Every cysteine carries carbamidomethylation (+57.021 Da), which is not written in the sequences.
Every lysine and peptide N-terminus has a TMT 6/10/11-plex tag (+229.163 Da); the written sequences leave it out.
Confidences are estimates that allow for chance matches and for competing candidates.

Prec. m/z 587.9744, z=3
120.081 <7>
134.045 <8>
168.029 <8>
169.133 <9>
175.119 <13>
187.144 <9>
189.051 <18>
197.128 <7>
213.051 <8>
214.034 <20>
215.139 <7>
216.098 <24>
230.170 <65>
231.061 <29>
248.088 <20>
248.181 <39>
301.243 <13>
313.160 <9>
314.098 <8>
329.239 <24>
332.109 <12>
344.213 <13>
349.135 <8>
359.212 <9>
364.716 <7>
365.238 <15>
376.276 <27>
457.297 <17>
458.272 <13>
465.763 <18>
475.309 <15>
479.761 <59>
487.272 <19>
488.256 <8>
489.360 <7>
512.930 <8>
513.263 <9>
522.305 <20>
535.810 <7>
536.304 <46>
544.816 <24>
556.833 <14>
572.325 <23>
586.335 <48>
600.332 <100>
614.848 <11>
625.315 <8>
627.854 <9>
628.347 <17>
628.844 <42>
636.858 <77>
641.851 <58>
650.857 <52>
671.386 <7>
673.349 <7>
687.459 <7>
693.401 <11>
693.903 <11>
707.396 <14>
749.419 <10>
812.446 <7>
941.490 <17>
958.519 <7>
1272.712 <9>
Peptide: NIDRTELQTITND
P(correct): 0.99
Molecular formula: C70[13C]4H125N20[15N]O28; Precursor error: -5.3 ppm; Matched intensity: 44%; Protein match: Collagen alpha-3(VI) chain (COL6A3, P12111); Location: 1577-1589; Cleavage: one end was not made by the enzyme; Residues the ladder does not order: T5-E6
Labelled peaks: 134.045 -> y1; 230.170 -> whole tag; 231.061 -> y2-NH3; 248.088 -> y2; 332.109 -> y3-NH3; 344.213 -> b1; 349.135 -> y3; 364.716 -> b4^2+; 457.297 -> b2; 479.761 -> b6^2+; 536.304 -> b7^2+; 572.325 -> b3; 600.332 -> b8^2+; 641.851 -> b9-H2O^2+; 650.857 -> b9^2+; 707.396 -> b10^2+; 812.446 -> b5-NH3; 941.490 -> b6-NH3; 958.519 -> b6

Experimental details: Sampled organism(s): Homo sapiens. Recorded for this sample: material: lung tissue; clinical group: never-smoker lung adenocarcinoma without EGFR or ALK alteration; extract: tryptic peptides, high-pH reversed-phase fraction, global proteome; fraction: 19. The enzyme used for digestion was trypsin. The mass spectrometer used was Q Exactive, with HCD as the fragmentation method.